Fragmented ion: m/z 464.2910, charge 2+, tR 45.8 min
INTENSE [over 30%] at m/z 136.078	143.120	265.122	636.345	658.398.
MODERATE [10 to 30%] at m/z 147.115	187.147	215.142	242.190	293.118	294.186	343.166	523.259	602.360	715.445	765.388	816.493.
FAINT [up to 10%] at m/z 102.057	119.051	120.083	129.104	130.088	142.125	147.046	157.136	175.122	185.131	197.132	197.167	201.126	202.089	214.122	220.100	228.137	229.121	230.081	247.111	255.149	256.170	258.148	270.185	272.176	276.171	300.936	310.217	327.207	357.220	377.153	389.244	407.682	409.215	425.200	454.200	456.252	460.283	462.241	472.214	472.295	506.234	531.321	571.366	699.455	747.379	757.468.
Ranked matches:
1) [+57.0215]-LVSVSLPR - 75%
Ions assigned: 175.122 is y1 +R | 272.176 is y2 +P | 472.295 is y4 +SL | 571.366 is y5 +V | 658.398 is y6 +S | 757.468 is y7 +V | 270.185 is b2 +[+57.0215]-LV | 357.220 is b3 +S | 255.149 is y2-17 | 228.137 is y4-17^2+ | 143.120 is a1 | 242.190 is a2

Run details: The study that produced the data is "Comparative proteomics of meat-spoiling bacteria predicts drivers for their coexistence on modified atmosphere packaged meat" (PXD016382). Protein cleavage by trypsin. Peptides were fragmented with HCD and the spectra were recorded on Q Exactive HF-X.